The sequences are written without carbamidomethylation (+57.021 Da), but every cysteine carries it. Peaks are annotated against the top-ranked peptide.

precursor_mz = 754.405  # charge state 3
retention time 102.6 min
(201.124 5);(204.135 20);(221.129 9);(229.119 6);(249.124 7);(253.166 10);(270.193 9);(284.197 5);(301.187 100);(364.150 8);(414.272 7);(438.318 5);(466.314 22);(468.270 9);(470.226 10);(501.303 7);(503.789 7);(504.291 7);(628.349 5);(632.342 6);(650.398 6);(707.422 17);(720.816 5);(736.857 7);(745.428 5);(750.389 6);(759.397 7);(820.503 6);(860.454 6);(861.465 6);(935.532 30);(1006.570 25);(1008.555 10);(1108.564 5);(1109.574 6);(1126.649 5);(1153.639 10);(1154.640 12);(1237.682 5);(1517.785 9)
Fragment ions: 201.124 internal-SI; 204.135 y2; 221.129 internal-FT-CO; 229.119 internal-LD; 249.124 internal-FT; 253.166 b2-NH3; 270.193 b2; 301.187 y3; 364.150 internal-TFD; 414.272 y4; 438.318 a4; 466.314 b4; 468.270 b9(2+); 470.226 internal-PSGLD; 501.303 y5; 503.789 b10(2+); 504.291 b10(2+) iso1; 632.342 y6; 650.398 b6; 707.422 b7; 745.428 y7; 750.389 b14-NH3(2+); 820.503 b8; 860.454 y8; 861.465 y8 iso1; 935.532 b9; 1006.570 b10; 1108.564 y10; 1109.574 y10 iso1; 1153.639 b11; 1154.640 b11 iso1
Rank 1: LRPVPSGLDAFTFDLMSIPGK
Estimated probability: 99%
Elemental formula: C104H165N25O29S

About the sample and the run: The sample material stems from Chlamydomonas reinhardtii. The study examines how the LHC-like protein LHL4, induced by UV-B and blue light photoreceptor signalling in Chlamydomonas reinhardtii, protects photosystem II under light stress. Crosslinking mass spectrometry was applied to LHL4-containing blue native gel bands from thylakoids to map its interaction with monomeric photosystem II core complexes. Cleavage enzyme: trypsin. MS/MS acquired on Orbitrap Exploris 480.